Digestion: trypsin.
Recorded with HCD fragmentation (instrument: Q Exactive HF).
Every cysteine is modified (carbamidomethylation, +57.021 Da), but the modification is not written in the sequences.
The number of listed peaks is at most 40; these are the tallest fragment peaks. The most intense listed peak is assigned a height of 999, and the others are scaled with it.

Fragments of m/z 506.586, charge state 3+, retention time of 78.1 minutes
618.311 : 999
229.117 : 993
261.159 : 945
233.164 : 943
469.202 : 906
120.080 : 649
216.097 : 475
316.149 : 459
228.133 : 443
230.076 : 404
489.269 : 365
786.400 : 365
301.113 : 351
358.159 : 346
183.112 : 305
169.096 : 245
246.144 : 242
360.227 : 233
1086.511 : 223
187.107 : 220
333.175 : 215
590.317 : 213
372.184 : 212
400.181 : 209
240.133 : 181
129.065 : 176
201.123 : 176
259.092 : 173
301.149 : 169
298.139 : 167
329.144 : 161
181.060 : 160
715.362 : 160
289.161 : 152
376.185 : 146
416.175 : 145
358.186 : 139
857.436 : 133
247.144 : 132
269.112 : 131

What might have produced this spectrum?
LFVEEPAAGGDVSQV
ID confidence: very strong
Competing matches: none found

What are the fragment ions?
y2 = 246.14, y3 = 333.18, b2 = 261.16, b3 = 360.23, b4 = 489.27, b5 = 618.31, b6 = 715.36, b7 = 786.40, b8 = 857.44, b11 = 1086.51, y2-H2O = 228.13, y2-NH3 = 229.12, y3-NH3 = 316.15, a2 = 233.16, a5 = 590.32, internal AG = 129.07, internal PA = 169.10, internal VS = 187.11, internal SQ = 216.10, internal GGD = 230.08, internal PAA = 240.13, internal FV = 247.14, internal EE = 259.09, internal EPA = 298.14, internal AGGD = 301.11, internal GGDV = 329.14, internal VEE = 358.16, internal FVE = 376.19, internal PAAGGD = 469.20, F immonium = 120.08

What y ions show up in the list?
y2 and y3.